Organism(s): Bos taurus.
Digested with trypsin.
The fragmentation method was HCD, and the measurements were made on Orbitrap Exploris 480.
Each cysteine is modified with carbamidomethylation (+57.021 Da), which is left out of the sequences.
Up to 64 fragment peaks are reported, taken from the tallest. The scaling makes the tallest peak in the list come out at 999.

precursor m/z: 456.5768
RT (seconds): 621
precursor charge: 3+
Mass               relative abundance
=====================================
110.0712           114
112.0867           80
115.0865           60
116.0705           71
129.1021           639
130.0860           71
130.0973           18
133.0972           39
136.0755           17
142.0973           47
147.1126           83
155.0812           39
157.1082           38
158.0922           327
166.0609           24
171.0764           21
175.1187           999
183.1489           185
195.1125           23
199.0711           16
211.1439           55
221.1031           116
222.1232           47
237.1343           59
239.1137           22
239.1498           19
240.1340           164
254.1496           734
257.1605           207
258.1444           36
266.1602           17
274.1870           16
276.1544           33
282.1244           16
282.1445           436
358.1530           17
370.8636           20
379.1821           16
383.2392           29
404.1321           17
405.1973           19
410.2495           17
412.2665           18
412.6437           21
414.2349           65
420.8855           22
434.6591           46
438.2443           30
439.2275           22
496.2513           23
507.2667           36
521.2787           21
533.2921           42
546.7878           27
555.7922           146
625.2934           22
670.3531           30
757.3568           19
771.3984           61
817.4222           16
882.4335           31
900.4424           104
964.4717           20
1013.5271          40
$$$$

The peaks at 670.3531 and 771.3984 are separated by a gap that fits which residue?
A difference of 101.0453 is observed; it matches threonine (T), residue mass 101.0477.

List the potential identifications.
EKPIETHKEEK (99%)

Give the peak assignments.
  147.1126 y1 +K
  276.1544 y2 +E
  405.1973 y3 +E
  533.2921 y4 +K
  670.3531 y5 +H
  771.3984 y6 +T
  900.4424 y7 +E
  1013.5271 y8 +I
  507.2667 y8^2+
  555.7922 y9^2+ +P
  370.8636 y9^3+
  258.1444 b2 +EK
  546.7878 b9^2+
  129.1021 y1-H2O
  130.0860 y1-NH3
  882.4335 y7-H2O
  240.1340 b2-H2O
  817.4222 b7-H2O
  110.0712 imm H